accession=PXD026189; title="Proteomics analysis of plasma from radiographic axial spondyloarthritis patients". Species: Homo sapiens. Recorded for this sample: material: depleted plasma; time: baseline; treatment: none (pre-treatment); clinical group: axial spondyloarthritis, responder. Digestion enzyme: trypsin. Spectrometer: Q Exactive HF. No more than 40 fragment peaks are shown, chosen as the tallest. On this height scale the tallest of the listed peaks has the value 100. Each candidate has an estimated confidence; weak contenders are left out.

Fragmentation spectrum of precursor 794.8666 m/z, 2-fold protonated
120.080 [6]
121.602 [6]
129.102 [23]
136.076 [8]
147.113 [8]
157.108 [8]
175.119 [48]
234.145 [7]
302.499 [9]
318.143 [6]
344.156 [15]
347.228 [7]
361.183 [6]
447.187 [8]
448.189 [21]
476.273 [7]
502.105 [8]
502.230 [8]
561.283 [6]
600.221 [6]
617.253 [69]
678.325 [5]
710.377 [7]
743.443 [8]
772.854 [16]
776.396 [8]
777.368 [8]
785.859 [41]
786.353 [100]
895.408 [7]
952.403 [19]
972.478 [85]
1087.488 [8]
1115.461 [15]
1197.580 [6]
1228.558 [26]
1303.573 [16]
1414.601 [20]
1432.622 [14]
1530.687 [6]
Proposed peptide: RQ[Deamidated]SEDSTFYLGER
Probability correct: 0.99
Precursor error: +1.3 ppm
Explained intensity: 74%
Bonds covered: 8 of 12
Protein match: Ceruloplasmin (CP, P00450)
Location: 720-732
Species: Homo sapiens
Measured neutral mass: 1587.719 Da
Order not shown by the fragments: S3-E4, S6-F8, G11-E12
Fragment ions: 786.353: precursor-NH3++ | 972.478: y8 | 617.253: b5 | 175.119: y1 | 785.859: precursor-H2O++ | 1228.558: b10 | 1414.601: b12 | 952.403: b8 | 1303.573: y11 | 1115.461: b9 | 344.156: y3-NH3 | 1432.622: y12 | 1087.488: y9 | 502.230: b4 | 136.076: imm. Y | 157.108: y1-H2O | 600.221: b5-NH3 | 361.183: y3 | 120.080: imm. F